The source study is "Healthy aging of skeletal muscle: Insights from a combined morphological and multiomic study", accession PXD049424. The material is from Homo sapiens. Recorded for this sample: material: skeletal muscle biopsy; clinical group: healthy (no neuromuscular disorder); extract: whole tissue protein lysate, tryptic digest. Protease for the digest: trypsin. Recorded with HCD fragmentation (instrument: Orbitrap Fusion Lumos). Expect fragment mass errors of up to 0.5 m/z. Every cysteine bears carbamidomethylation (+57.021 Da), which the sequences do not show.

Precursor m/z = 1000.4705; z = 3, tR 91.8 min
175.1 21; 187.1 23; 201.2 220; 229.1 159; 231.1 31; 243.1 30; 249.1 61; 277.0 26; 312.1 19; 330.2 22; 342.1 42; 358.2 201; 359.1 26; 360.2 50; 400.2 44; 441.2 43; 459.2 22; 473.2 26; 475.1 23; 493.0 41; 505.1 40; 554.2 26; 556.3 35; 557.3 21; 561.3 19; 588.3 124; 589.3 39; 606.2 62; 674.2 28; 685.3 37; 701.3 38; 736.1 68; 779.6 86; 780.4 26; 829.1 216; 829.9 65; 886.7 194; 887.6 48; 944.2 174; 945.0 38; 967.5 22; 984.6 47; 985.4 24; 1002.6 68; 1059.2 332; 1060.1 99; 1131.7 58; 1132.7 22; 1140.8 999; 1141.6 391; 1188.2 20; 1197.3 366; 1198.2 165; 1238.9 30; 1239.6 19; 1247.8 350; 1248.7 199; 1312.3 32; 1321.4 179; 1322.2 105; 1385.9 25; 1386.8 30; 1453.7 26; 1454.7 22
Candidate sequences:
1. DLEFTIYDDDDVSPFLEGLEERPQR picked at isotope +1 (confidence 0.90)
Molecular formula: C132H196N32O48
Calculated mass: 2997.3880 Da
Backbone bonds with an ion: 16 of 24
Protein: Proteasome subunit alpha type-1 (PSMA1, P25786)
Position in protein: 218-242
Taxon: Homo sapiens
Neutral mass: 2998.390 Da (M+1 peak)
Order not shown by the fragments: D1-L2, P14-E17, G18-E20, P23-Q24
Peak labels: 175.1 [y1] | 201.2 [a2] | 229.1 [b2] | 330.2 [a3] | 358.2 [b3] | 359.1 [b3 iso1] | 400.2 [y3] | 493.0 [y8 2+] | 505.1 [b4] | 556.3 [y4] | 588.3 [b5-H2O] | 589.3 [b5-H2O iso1] | 606.2 [b5] | 685.3 [y5] | 701.3 [b6-H2O] | 736.1 [y12 2+] | 779.6 [y13 2+] | 829.1 [y14 2+] | 886.7 [y15 2+] | 944.2 [y16 2+] | 967.5 [y8-NH3] | 984.6 [y8] | 985.4 [y8 iso1] | 1059.2 [y18 2+] | 1140.8 [y19 2+] | 1197.3 [y20 2+] | 1247.8 [y21 2+] | 1321.4 [y22 2+] | 1385.9 [y23 2+] | 1453.7 [y12-NH3] | 1454.7 [y12-NH3 iso1]